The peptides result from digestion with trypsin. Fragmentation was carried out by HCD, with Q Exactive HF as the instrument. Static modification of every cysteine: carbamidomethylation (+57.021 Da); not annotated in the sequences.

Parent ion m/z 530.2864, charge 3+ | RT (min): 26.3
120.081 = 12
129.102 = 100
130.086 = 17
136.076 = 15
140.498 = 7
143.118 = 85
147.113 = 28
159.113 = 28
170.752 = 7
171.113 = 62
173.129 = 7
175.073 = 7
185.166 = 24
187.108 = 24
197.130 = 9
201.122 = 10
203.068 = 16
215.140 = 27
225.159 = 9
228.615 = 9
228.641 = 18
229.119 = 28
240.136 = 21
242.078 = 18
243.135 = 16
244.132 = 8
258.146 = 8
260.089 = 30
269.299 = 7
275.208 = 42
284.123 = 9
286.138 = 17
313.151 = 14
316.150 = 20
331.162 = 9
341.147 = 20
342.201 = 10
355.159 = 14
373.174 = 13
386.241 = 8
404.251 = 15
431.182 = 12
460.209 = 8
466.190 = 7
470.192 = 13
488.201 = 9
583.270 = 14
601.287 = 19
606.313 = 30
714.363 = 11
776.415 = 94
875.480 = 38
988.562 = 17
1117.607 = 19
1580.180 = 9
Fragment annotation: 129.102 = y1-H2O, 130.086 = y1-NH3, 143.118 = a2, 147.113 = y1, 159.113 = internal-SV-CO, 171.113 = b2, 173.129 = internal-LS-CO, 175.073 = internal-DS-CO, 187.108 = internal-SV, 201.122 = internal-LS, 203.068 = internal-DS, 215.140 = internal-EI-CO, 229.119 = internal-VE, 242.078 = internal-GDS-H2O, 243.135 = internal-EI, 258.146 = a3, 260.089 = internal-GDS, 275.208 = y2, 286.138 = b3, 316.150 = internal-SVE, 342.201 = internal-VEI, 355.159 = b4-H2O, 373.174 = b4, 386.241 = y3-H2O, 404.251 = y3, 583.270 = b6-H2O, 601.287 = b6, 606.313 = y5, 714.363 = b7, 776.415 = y7, 875.480 = y8, 988.562 = y9, 1117.607 = y10
Candidate: LGDSVEIVGLSDEKK - secure
Chemical formula: C68H117N17O26
Calculated mass: 1587.8356 Da
Error: +1.1 ppm
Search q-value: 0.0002